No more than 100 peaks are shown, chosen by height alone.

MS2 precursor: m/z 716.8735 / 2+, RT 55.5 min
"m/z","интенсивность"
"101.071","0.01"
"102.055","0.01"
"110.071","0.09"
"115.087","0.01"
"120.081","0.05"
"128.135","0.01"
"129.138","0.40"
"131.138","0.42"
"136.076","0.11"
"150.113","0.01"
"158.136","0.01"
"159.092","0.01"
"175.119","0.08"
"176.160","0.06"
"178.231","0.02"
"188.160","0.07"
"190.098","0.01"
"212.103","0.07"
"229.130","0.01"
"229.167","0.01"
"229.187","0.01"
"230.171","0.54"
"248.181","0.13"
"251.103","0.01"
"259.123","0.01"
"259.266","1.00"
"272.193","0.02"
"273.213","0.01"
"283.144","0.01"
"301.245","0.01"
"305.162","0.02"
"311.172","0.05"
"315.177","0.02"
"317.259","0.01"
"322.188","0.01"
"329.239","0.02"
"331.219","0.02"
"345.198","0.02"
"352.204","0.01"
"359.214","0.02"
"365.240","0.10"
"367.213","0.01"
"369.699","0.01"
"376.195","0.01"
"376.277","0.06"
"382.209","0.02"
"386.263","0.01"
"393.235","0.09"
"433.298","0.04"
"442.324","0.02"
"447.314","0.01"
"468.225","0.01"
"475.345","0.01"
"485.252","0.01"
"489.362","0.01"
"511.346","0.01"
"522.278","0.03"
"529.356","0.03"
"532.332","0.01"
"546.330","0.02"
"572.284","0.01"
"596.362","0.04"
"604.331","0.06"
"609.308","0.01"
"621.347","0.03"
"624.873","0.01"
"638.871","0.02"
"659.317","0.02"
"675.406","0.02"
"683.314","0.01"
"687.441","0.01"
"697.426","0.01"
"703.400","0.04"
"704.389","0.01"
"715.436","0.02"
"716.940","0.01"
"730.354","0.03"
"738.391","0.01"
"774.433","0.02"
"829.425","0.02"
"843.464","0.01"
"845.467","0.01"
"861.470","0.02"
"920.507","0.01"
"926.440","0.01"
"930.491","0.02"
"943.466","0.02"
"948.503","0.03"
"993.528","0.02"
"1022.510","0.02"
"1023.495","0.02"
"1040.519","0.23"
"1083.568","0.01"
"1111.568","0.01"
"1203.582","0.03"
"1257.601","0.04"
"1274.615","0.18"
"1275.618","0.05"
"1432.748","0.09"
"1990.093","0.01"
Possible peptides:
#1 [+229.1629]-YPNVASSYFR 99%
PTMs: a TMT 6/10/11-plex tag on the N-terminus
Chemical formula: C64[13C]4H98N15[15N]O18
Matched intensity: 50%
Bond coverage: 9 of 9
Protein match: ATP phosphoribosyltransferase (hisG, O34520)
Residues: 118-127
Fragment annotation: 120.08 imm F; 128.14 reporter; 129.14 reporter; 131.14 reporter; 136.08 imm Y; 175.12 y1; 230.17 whole tag; 305.16 y2-NH3; 311.17 int. PNV; 322.19 y2; 365.24 a1; 382.21 int. PNVA; 393.24 b1; 468.23 y3-NH3; 485.25 y3; 572.28 y4; 604.33 b3; 659.32 y5; 675.41 a4; 703.40 b4; 730.35 y6; 774.43 b5; 829.43 y7; 843.46 b6-H2O; 861.47 b6; 920.51 a7; 926.44 y8-NH3; 930.49 b7-H2O; 943.47 y8; 948.50 b7; 1022.51 y9-H2O; 1023.50 y9-NH3; 1040.52 y9; 1083.57 a8; 1111.57 b8; 1432.75 precursor

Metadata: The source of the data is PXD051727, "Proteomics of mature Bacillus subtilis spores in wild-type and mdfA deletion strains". Organism(s): Bacillus subtilis PY79. Sample details: strain: PY79; material: mature spores; extract: high pH reversed-phase peptide fraction; fraction: 4. Protease used: trypsin. Instrument = Orbitrap Fusion.